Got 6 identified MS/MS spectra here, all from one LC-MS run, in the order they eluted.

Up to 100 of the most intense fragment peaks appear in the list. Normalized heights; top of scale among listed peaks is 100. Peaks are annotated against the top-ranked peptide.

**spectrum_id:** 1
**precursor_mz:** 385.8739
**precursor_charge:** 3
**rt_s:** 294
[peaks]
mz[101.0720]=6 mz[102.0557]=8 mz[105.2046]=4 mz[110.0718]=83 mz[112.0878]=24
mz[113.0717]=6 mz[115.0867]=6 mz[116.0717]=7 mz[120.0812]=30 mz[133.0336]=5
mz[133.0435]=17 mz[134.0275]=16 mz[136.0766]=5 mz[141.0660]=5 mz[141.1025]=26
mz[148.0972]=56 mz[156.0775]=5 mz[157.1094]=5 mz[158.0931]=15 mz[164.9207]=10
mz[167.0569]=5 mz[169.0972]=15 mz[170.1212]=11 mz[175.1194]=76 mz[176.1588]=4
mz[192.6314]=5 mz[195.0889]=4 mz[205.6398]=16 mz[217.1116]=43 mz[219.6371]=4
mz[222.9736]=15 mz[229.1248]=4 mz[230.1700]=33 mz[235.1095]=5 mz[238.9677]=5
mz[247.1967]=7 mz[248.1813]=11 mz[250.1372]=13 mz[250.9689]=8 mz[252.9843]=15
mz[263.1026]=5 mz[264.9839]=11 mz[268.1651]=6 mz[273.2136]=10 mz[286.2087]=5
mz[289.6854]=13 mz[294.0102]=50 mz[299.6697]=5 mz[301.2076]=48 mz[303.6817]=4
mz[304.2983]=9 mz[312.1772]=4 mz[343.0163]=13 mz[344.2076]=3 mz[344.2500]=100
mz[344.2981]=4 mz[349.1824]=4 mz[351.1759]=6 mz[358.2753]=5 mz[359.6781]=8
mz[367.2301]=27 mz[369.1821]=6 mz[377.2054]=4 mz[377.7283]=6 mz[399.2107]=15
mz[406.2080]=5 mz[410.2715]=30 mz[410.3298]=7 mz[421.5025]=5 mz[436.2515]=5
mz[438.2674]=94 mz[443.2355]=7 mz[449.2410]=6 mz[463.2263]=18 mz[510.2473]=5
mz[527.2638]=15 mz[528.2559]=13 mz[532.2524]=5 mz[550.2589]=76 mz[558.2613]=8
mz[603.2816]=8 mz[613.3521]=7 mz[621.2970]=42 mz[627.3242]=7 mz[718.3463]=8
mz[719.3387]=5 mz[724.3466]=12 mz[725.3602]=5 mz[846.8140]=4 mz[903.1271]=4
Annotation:
- 110.0718: imm H
- 112.0878: imm R-NH3
- 157.1094: y1-H2O
- 158.0931: y1-NH3
- 175.1194: y1
- 219.6371: b2^2+
- 230.1700: whole tag
- 268.1651: b3^2+
- 273.2136: a1
- 301.2076: b1
- 303.6817: b4^2+
- 349.1824: y3
- 359.6781: y8^2+
- 406.2080: y4
- 410.2715: a2
- 438.2674: b2
- 463.2263: y5
- 532.2524: y6-H2O
- 550.2589: y6
- 603.2816: y7-H2O
- 621.2970: y7
- 718.3463: y8
What it could be:
1. (tmt)-AHPASGGSSR (0.99)
Formula: C44[13C]4H79N16[15N]O16
Bonds covered: 8 of 9
Precursor neutral mass: 1154.600 Da
Stretches of unproven order: none

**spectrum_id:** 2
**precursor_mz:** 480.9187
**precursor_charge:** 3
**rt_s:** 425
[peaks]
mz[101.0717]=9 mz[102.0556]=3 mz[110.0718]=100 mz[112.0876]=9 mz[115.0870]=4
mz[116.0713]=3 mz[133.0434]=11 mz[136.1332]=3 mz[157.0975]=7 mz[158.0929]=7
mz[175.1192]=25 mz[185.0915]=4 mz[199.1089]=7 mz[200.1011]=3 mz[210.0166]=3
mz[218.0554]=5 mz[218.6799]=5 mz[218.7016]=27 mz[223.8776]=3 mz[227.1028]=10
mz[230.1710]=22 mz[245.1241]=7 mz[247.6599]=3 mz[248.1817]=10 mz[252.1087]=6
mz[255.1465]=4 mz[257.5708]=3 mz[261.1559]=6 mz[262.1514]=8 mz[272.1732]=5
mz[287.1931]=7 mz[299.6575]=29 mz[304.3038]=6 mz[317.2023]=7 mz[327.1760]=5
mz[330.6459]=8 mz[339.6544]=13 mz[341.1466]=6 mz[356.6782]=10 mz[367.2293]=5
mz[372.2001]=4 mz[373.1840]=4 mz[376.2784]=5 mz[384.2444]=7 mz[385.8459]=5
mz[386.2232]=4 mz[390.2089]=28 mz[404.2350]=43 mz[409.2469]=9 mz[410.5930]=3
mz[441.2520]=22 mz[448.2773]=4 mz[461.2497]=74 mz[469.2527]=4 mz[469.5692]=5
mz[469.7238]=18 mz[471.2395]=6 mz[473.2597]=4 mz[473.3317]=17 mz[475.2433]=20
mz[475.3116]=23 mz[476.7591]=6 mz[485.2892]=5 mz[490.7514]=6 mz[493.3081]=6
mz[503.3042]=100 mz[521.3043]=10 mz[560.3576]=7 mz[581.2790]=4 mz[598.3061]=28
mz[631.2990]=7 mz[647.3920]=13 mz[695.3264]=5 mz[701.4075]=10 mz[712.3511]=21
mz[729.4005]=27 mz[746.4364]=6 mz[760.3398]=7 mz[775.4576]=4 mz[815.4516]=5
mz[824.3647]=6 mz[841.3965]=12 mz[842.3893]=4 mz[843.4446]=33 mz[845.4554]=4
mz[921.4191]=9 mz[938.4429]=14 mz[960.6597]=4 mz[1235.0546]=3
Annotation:
- 101.0717: imm Q
- 102.0556: imm E
- 110.0718: imm H
- 112.0876: imm R-NH3
- 158.0929: y1-NH3
- 175.1192: y1
- 199.1089: internal PE-CO
- 227.1028: internal PE
- 230.1710: whole tag
- 245.1241: y2-NH3
- 252.1087: internal NH
- 262.1514: y2
- 299.6575: y5^2+
- 317.2023: b1
- 341.1466: internal PEN
- 356.6782: y6^2+
- 372.2001: y3-H2O
- 373.1840: y3-NH3
- 386.2232: b2-H2O
- 390.2089: y3
- 404.2350: b2
- 461.2497: y4
- 469.7238: y8^2+
- 475.2433: precursor-NH3^3+
- 475.3116: a3
- 485.2892: b3-H2O
- 490.7514: b7^2+
- 503.3042: b3
- 581.2790: y5-NH3
- 598.3061: y5
- 695.3264: y6-NH3
- 701.4075: a5
- 712.3511: y6
- 729.4005: b5
- 815.4516: a6
- 824.3647: y7-NH3
- 841.3965: y7
- 843.4446: b6
- 921.4191: y8-NH3
- 938.4429: y8
What it could be:
1. (tmt)-SSVPENHAQSR (0.99)
Formula: C56[13C]4H98N19[15N]O21
Bonds covered: 10 of 10
Precursor neutral mass: 1439.734 Da
Stretches of unproven order: none

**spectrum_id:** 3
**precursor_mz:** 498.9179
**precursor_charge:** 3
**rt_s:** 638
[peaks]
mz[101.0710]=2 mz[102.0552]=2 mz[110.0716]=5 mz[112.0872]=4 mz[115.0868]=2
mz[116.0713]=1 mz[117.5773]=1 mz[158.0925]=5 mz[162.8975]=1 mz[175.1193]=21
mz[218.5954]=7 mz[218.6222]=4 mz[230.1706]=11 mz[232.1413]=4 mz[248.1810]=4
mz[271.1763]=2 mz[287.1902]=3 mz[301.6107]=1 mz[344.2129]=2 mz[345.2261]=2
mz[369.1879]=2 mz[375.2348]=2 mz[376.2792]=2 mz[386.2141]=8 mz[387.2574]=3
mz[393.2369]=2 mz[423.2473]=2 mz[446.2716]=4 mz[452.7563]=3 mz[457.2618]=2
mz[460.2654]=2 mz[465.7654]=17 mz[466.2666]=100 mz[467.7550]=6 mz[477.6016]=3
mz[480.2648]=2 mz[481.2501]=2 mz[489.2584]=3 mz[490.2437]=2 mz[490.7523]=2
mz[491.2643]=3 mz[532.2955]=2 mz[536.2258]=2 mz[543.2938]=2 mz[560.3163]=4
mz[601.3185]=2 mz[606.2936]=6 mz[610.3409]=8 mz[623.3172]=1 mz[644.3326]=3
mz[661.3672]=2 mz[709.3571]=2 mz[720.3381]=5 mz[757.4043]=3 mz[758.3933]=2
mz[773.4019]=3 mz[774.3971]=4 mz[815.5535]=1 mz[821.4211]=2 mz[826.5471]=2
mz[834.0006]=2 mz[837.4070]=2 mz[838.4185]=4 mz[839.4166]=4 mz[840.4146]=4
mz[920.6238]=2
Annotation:
- 112.0872: imm R-NH3
- 158.0925: y1-NH3
- 175.1193: y1
- 230.1706: whole tag
- 232.1413: y2
- 345.2261: y3
- 446.2716: y4
- 491.2643: b3
- 543.2938: y5-NH3
- 560.3163: y5
- 606.2936: b4
- 644.3326: y6-NH3
- 661.3672: y6
- 720.3381: b5
- 757.4043: y7-H2O
What it could be:
1. (tmt)-SSSDNNTNTLGR (0.99)
Formula: C55[13C]4H100N19[15N]O25
Bonds covered: 9 of 11
Precursor neutral mass: 1493.732 Da
Stretches of unproven order: S1-S3

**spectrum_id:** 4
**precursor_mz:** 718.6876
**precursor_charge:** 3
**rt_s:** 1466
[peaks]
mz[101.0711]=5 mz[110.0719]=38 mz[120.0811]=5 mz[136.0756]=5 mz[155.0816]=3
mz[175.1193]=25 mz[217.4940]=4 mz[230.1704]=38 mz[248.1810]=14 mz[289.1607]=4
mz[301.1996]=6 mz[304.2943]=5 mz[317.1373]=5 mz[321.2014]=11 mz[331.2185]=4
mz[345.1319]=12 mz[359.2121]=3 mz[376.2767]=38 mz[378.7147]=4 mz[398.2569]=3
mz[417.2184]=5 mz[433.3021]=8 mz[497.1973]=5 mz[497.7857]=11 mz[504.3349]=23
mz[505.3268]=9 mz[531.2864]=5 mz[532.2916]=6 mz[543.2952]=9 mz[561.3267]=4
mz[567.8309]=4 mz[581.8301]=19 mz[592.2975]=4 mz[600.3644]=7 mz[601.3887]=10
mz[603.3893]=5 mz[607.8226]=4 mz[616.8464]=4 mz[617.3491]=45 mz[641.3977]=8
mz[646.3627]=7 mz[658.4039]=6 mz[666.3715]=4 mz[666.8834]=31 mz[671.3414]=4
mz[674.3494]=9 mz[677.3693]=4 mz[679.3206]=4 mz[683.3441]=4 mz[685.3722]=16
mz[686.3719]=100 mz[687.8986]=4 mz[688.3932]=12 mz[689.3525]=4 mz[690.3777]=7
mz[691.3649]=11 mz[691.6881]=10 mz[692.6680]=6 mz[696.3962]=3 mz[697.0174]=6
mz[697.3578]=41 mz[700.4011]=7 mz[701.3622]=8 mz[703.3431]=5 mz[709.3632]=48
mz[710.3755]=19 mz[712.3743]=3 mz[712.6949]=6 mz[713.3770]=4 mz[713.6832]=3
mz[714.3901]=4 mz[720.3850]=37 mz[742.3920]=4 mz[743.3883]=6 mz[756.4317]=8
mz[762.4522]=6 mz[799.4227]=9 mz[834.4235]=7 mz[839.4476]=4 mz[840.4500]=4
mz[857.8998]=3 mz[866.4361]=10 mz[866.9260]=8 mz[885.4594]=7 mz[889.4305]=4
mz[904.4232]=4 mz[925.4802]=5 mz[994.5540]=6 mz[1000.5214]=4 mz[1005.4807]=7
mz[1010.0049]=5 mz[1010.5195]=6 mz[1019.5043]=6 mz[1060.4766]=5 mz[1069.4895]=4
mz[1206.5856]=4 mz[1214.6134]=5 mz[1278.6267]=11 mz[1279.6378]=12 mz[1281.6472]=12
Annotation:
- 101.0711: imm Q
- 110.0719: imm H
- 120.0811: imm F
- 230.1704: whole tag
- 321.2014: y3^2+
- 376.2767: y1
- 378.7147: y4^2+
- 504.3349: y2
- 543.2952: y7^2+
- 592.2975: b3
- 641.3977: y3
- 674.3494: y9^2+
- 679.3206: b4
- 697.3578: precursor-CH4SO^3+
- 712.6949: precursor-H2O^3+
- 743.3883: b5-CH4SO
- 756.4317: y4
- 885.4594: y5
- 889.4305: y13^2+
- 1005.4807: b7-CH4SO
- 1069.4895: b7
What it could be:
1. (tmt)-M(ox)SQSQFDSLEDHQK(tmt) (0.90)
Formula: C85[13C]8H146N22[15N]2O32S
Bonds covered: 10 of 13
Precursor neutral mass: 2153.041 Da
Stretches of unproven order: S2-Q3, F6-D7, S8-L9

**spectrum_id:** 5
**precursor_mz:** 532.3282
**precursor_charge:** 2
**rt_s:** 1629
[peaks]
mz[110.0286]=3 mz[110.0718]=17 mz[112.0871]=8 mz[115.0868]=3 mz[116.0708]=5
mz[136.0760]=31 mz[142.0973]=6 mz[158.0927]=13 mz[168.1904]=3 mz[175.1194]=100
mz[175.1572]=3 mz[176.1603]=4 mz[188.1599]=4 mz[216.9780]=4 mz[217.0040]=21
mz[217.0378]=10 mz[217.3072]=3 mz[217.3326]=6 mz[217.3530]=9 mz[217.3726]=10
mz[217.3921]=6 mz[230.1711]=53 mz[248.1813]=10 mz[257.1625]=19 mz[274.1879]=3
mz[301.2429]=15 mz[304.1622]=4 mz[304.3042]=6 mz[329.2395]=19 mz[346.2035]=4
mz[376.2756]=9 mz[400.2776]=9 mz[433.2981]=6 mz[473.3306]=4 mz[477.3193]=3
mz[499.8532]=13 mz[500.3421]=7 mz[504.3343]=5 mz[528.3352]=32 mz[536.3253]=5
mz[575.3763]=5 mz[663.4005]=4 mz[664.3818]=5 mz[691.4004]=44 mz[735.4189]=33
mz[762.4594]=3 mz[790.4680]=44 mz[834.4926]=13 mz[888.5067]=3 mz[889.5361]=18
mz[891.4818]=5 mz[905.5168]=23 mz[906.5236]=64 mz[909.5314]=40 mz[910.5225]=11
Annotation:
- 112.0871: imm R-NH3
- 136.0760: imm Y
- 158.0927: y1-NH3
- 175.1194: y1
- 230.1711: whole tag
- 257.1625: y2-NH3
- 274.1879: y2
- 301.2429: a1
- 329.2395: b1
- 400.2776: b2
- 500.3421: a3
- 528.3352: b3
- 536.3253: y4
- 663.4005: a4
- 664.3818: y5
- 691.4004: b4
- 735.4189: y6
- 790.4680: b5
- 889.5361: b6
What it could be:
1. (tmt)-VAQYVVR (0.99)
Formula: C46[13C]4H83N12[15N]O12
Bonds covered: 6 of 6
Precursor neutral mass: 1062.642 Da
Stretches of unproven order: none

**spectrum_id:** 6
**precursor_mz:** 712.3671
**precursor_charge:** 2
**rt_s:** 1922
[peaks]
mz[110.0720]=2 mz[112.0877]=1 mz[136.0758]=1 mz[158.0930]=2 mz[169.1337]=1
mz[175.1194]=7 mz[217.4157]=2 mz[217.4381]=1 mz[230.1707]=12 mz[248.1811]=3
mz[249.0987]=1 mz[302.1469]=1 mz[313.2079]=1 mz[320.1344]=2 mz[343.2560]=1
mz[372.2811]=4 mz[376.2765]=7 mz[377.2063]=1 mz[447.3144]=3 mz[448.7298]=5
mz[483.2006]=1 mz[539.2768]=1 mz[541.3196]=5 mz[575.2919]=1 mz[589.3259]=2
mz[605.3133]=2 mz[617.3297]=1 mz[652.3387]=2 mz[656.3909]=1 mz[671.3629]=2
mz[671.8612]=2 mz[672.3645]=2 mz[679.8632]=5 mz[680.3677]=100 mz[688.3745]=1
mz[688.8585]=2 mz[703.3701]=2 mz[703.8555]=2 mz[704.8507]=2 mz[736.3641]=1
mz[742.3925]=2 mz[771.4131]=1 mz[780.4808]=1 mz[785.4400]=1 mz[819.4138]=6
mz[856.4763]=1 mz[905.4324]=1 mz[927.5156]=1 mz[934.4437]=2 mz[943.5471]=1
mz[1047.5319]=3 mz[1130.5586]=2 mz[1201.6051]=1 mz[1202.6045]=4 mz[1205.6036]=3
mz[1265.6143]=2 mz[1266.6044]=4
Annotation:
- 112.0877: imm R-NH3
- 158.0930: y1-NH3
- 175.1194: y1
- 230.1707: whole tag
- 302.1469: y3-NH3
- 377.2063: b1
- 541.3196: b3-CH4SO
- 575.2919: y6
- 605.3133: b3
- 672.3645: b4-CH4SO
- 680.3677: precursor-CH4SO^2+
- 688.3745: y7
- 703.3701: precursor-H2O^2+
- 703.8555: precursor-NH3^2+
- 736.3641: b4
- 785.4400: b5-CH4SO
- 819.4138: y8
- 856.4763: b6-CH4SO
- 927.5156: b7-CH4SO
- 934.4437: y9
- 1047.5319: y10
What it could be:
1. (tmt)-M(ox)IDMLAANSGR (0.90)
Formula: C55[13C]4H103N16[15N]O19S2
Bonds covered: 6 of 10
Precursor neutral mass: 1422.720 Da
Stretches of unproven order: A6-G10

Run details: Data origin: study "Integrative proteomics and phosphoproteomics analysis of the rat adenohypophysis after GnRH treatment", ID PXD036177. Source species: Rattus norvegicus. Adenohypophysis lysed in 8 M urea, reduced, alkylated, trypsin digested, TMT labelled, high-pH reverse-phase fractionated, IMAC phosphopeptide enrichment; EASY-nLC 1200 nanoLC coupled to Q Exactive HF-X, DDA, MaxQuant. Experimental condition: material: adenohypophysis; multiplexed conditions: negative control and GnRH (gonadorelin) treated. The digesting enzyme was trypsin. Fragmentation | HCD.